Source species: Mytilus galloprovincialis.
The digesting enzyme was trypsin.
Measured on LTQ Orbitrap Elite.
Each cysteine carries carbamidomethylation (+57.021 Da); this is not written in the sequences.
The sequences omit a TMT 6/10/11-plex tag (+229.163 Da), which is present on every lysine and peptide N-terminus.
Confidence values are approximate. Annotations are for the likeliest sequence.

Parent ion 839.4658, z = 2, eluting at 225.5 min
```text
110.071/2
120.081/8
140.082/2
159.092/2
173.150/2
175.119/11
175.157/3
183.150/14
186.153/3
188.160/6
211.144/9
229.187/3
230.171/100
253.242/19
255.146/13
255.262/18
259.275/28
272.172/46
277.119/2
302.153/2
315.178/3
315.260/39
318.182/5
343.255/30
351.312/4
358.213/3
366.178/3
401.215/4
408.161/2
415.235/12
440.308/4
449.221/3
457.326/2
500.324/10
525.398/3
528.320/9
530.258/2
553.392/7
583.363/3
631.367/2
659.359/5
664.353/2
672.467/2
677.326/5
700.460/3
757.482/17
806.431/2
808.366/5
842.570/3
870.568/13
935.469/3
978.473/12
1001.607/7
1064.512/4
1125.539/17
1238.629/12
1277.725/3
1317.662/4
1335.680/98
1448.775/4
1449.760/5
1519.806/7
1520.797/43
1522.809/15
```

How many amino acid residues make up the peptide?
Number of residues: 12.

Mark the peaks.
m/z 120.081: F immonium
m/z 175.119: y1
m/z 183.150: int(PL-CO)
m/z 211.144: int(PL)
m/z 230.171: cleaved tag
m/z 255.146: y2-NH3
m/z 272.172: y2
m/z 277.119: int(FE)
m/z 302.153: int(GLM)
m/z 315.260: a1
m/z 318.182: int(LFG)
m/z 343.255: b1
m/z 358.213: int(PLF)
m/z 401.215: y3
m/z 408.161: int(MFE)
m/z 415.235: int(PLFG)
m/z 440.308: b2
m/z 449.221: int(FGLM)
m/z 525.398: a3
m/z 528.320: int(PLFGL)
m/z 530.258: y4
m/z 553.392: b3
m/z 659.359: int(PLFGLM)
m/z 672.467: a4
m/z 677.326: y5
m/z 700.460: b4
m/z 757.482: b5
m/z 808.366: y6
m/z 842.570: a6
m/z 870.568: b6
m/z 978.473: y8
m/z 1001.607: b7
m/z 1125.539: y9
m/z 1238.629: y10
m/z 1277.725: b9
m/z 1317.662: y11-H2O
m/z 1335.680: y11

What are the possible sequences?
1. LPLFGLMFEEPR [very high, 99%]

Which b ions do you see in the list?
b1, b2, b3, b4, b5, b6, b7 and b9.

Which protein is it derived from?
EF-hand domain-containing protein (MGAL_10B077655, A0A8B6E1Q4), residues 208 to 219 (other genes whose proteins hold it: 2).